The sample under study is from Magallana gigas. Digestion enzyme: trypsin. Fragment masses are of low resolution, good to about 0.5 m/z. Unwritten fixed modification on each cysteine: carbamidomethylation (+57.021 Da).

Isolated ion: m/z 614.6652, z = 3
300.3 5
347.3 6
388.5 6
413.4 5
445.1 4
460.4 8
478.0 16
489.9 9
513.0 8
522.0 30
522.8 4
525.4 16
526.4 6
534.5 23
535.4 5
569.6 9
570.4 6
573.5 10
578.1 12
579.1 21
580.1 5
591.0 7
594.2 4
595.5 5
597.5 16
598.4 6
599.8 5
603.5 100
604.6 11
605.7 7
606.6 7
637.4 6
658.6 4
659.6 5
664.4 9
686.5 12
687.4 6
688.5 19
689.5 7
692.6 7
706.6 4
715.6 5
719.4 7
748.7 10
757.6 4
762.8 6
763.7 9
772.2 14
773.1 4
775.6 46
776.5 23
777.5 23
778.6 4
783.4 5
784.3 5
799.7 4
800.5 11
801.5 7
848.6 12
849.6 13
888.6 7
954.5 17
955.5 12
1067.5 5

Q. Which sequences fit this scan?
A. WLLLCNPGLSDIIAEK
Confidence in the match: 0.99
Runners-up: n/a

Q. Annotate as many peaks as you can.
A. 347.3 (y3 +AEK), 460.4 (y4 +I), 573.5 (y5 +I), 688.5 (y6 +D), 775.6 (y7 +S), 888.6 (y8 +L), 522.0 (y10^2 +PG), 579.1 (y11^2 +N), 715.6 (y13^2 +LC), 772.2 (y14^2 +L), 300.3 (b2 +WL), 413.4 (b3 +L), 686.5 (b5 +LC), 800.5 (b6 +N), 954.5 (b8 +PG), 478.0 (b8^2), 534.5 (b9^2 +L), 578.1 (b10^2 +S), 748.7 (b13^2 +DII), 848.6 (b15^2 +AE), 757.6 (y7-H2O), 513.0 (y10-H2O^2), 525.4 (b9-H2O^2), 687.4 (b5 13C), 689.5 (y6 13C), 776.5 (y7 13C), 801.5 (b6 13C), 955.5 (b8 13C)

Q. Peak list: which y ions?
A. y3, y4, y5, y6, y7, y8, y10, y11, y13 and y14.